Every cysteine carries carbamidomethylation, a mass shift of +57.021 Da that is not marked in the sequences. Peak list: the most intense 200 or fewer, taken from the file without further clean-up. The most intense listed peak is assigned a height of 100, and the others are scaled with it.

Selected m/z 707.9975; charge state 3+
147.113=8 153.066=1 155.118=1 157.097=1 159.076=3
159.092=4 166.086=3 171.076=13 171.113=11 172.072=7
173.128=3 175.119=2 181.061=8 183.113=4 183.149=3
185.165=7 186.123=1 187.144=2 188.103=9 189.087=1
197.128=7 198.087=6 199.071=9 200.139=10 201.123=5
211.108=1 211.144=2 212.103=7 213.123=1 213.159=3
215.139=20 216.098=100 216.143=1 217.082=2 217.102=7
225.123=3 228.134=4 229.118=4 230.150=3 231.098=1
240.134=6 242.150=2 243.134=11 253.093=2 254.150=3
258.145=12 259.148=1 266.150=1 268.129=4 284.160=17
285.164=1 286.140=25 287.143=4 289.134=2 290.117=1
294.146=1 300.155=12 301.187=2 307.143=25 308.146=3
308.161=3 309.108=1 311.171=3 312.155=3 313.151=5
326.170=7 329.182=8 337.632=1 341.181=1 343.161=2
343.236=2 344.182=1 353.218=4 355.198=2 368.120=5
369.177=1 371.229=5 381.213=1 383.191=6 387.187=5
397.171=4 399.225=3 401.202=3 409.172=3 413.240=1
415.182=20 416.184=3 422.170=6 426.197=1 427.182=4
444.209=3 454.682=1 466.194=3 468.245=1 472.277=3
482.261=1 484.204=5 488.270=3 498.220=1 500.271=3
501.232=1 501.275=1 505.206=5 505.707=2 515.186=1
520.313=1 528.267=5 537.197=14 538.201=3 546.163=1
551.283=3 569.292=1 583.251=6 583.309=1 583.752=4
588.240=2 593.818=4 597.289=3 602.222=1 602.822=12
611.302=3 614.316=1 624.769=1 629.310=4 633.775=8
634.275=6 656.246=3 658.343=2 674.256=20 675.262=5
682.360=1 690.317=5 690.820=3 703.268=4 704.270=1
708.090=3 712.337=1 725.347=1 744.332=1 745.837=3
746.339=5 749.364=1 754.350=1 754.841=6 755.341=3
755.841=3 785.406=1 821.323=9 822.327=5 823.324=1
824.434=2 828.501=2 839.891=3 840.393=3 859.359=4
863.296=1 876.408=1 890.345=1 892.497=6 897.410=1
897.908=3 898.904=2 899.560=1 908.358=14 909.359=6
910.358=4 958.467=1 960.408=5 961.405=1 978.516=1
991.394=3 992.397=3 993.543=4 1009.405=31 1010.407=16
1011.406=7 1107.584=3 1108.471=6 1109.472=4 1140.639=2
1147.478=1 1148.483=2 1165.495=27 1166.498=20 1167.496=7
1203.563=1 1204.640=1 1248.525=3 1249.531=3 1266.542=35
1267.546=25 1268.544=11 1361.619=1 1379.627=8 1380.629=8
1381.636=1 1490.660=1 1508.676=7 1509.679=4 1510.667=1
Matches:
- TNIDGIEITGVTSFHDDCK (prob. 0.99)
Modifications: only the fixed ones
Theoretical neutral mass: 2120.9684 Da
Precursor mass error: +1.0 ppm
Bond coverage: 17 of 18
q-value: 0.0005
Protein: Zn-dependent hydrolase of the beta-lactamase fold-like protein (Cthe_1933, A3DGS2)
Location: 70-88
Measured neutral mass: 2120.971 Da
Peak annotations: 147.113 y1, 157.097 GV internal, 159.076 TG internal, 171.076 TS-18 internal, 171.113 GI internal, 173.128 VT-28 internal, 183.113 VT-18 internal, 187.144 IT-28 internal, 188.103 a2, 189.087 TS internal, 197.128 IT-18 internal, 198.087 b2-18, 199.071 b2-17, 200.139 NI-28 internal, 201.123 VT internal, 215.139 IT internal, 216.098 b2, 216.143 IT internal isotope, 217.102 b2 isotope, 225.123 IE-18 internal, 228.134 NI internal, 229.118 ID internal, 240.134 TGV-18 internal, 243.134 IE internal, 253.093 HD internal, 258.145 TGV internal, 259.148 TGV internal isotope, 286.140 IDG internal, 287.143 IDG internal isotope, 289.134 y2-18, 290.117 y2-17, 300.155 GIE internal, 301.187 a3, 307.143 y2, 308.146 y2 isotope, 311.171 b3-18, 312.155 b3-17, 326.170 EIT-18 internal, 329.182 b3, 337.632 y5^2+, 343.161 NID internal, 344.182 EIT internal, 368.120 HDD internal, 371.229 ITGV internal, 399.225 IDGI internal, 401.202 EITG internal, 413.240 GIEI internal, 415.182 DGIE internal, 416.184 DGIE internal isotope, 422.170 y3, 426.197 b4-18, 427.182 b4-17, 444.209 b4, 454.682 y7^2+, 484.204 b5-17, 501.232 b5, 505.206 y8^2+, 505.707 y8^2+ isotope, 515.186 FHDD internal, 537.197 y4, 538.201 y4 isotope, 583.251 y10^2+, 583.752 y10^2+ isotope, 597.289 b6-17, 614.316 b6, 624.769 y11-18^2+, 633.775 y11^2+, 634.275 y11^2+ isotope, 656.246 y5-18, 674.256 y5, 675.262 y5 isotope, 690.317 y12^2+, 690.820 y12^2+ isotope, 725.347 b7-18, 745.837 y13-18^2+, 746.339 y13-18^2+ isotope, 754.841 y13^2+, 755.341 y13^2+ isotope, 755.841 y13^2+ 2nd isotope, 821.323 y6, 822.327 y6 isotope, 823.324 y6 2nd isotope, 839.891 y15^2+, 840.393 y15^2+ isotope, 890.345 y7-18, 897.410 y16^2+, 908.358 y7, 909.359 y7 isotope, 910.358 y7 2nd isotope, 991.394 y8-18, 992.397 y8-18 isotope, 1009.405 y8, 1010.407 y8 isotope, 1011.406 y8 2nd isotope, 1108.471 y9, 1109.472 y9 isotope, 1147.478 y10-18, 1148.483 y10-18 isotope, 1165.495 y10, 1166.498 y10 isotope, 1167.496 y10 2nd isotope, 1248.525 y11-18, 1249.531 y11-18 isotope, 1266.542 y11, 1267.546 y11 isotope, 1268.544 y11 2nd isotope, 1361.619 y12-18, 1379.627 y12, 1380.629 y12 isotope, 1381.636 y12 2nd isotope, 1490.660 y13-18, 1508.676 y13, 1509.679 y13 isotope

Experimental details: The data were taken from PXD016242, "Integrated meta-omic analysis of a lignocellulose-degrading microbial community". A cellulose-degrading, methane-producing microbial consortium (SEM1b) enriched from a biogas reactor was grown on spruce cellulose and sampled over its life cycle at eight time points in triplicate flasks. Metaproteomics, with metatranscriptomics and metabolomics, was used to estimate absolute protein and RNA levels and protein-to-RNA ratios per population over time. Protein cleavage by trypsin. MS2 spectra: HCD, acquired on Q Exactive.